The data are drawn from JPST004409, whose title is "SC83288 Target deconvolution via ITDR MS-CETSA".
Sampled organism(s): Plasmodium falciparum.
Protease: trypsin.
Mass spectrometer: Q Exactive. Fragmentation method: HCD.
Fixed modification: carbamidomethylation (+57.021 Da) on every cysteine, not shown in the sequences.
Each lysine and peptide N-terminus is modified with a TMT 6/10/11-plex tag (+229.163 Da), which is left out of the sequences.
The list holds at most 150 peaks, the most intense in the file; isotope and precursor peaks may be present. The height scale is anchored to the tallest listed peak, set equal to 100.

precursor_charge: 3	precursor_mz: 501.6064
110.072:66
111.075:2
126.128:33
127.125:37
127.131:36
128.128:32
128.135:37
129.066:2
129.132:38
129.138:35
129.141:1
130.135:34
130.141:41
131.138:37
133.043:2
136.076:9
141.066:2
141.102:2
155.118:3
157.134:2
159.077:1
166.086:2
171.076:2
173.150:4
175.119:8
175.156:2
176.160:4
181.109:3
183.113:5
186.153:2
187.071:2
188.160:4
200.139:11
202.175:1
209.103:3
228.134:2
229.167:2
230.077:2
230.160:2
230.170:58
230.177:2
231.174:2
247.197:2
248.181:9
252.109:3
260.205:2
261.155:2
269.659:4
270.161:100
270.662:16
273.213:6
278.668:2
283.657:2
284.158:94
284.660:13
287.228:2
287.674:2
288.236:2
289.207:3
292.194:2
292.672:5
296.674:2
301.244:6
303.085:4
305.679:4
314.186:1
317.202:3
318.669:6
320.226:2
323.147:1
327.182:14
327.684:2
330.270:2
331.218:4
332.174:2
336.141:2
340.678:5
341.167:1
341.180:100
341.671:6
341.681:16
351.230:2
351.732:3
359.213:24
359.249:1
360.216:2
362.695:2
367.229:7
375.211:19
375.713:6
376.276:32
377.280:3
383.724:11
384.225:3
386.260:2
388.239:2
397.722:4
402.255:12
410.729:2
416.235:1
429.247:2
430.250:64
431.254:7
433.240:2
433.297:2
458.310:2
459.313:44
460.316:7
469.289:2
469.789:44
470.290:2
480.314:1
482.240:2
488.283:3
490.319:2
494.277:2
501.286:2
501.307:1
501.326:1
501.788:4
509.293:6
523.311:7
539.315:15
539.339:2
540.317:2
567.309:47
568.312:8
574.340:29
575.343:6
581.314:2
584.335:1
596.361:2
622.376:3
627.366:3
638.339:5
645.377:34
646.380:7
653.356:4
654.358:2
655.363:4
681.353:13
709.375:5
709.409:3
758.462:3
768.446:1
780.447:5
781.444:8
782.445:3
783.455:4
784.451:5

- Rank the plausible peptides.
  EAHNIADM(+15.99)K (99%)

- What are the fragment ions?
  110.072: H immonium
111.075: H immonium 13C
126.128: reporter
127.125: reporter
127.131: reporter
128.128: reporter
128.135: reporter
129.132: reporter
129.138: reporter
129.141: reporter
130.135: reporter
130.141: reporter
131.138: reporter
159.077: AD-CO internal
181.109: AH-CO internal
187.071: AD internal
200.139: NI-CO internal
209.103: AH internal
228.134: NI internal
230.170: tag ion
231.174: tag ion 13C
252.109: HN internal
284.158: b3^2+
284.660: b3^2+ 13C
323.147: AHN internal
331.218: a1
332.174: b4-H2O^2+
341.180: b4^2+
341.681: b4^2+ 13C
359.213: b1
359.249: y1-NH3
360.216: b1 13C
376.276: y1
377.280: y1 13C
397.722: b5^2+
402.255: a2
430.250: b2
431.254: b2 13C
433.240: b6^2+
459.313: y2-CH4SO
460.316: y2-CH4SO 13C
482.240: b7-NH3^2+
523.311: y2
539.315: a3
540.317: a3 13C
567.309: b3
568.312: b3 13C
574.340: y3-CH4SO
575.343: y3-CH4SO 13C
638.339: y3
645.377: y4-CH4SO
646.380: y4-CH4SO 13C
653.356: a4
654.358: a4 13C
681.353: b4
709.375: y4
758.462: y5-CH4SO

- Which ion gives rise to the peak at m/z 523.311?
  Peak at m/z 523.311, assigned y2: the last 2 residues (MK), charge 1+.